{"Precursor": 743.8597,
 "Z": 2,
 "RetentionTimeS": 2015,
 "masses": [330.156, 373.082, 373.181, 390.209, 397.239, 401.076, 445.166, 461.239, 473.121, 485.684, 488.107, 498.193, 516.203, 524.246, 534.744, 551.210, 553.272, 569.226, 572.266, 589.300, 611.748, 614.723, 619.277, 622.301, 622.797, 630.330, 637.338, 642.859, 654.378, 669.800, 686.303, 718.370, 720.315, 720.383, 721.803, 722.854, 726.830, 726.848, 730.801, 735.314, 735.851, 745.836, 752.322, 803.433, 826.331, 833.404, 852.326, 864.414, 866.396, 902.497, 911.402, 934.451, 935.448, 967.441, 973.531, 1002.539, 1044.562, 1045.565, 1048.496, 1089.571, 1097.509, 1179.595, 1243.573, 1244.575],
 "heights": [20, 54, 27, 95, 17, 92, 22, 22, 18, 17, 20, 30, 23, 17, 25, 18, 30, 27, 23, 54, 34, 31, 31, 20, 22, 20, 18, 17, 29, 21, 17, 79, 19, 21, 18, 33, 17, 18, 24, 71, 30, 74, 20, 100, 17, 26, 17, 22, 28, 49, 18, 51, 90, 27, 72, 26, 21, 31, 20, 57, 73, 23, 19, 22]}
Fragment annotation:
390.209 → b3
718.370 → y6
1097.509 → y9
934.451 → y8
553.272 → b4
654.378 → y6-CH4SO
866.396 → b7
373.181 → b3-NH3
833.404 → y7
572.266 → int(PVEM[+15.9949]V)
1244.575 → y10
622.797 → y10++
752.322 → b6-NH3
Assignment: AK[+43.0058]FYTDPVEM[+15.9949]VK (confidence 85%)
Modifications: carbamylation on K2 and oxidation on M10
Elemental formula: C67H103N15O21S
Monoisotopic mass: 1485.7174 Da
Explained intensity: 25%

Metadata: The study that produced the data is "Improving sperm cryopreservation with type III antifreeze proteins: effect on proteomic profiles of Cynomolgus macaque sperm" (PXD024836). Proteins were subjected to digestion with trypsin. The mass spectrometer was timsTOF Pro.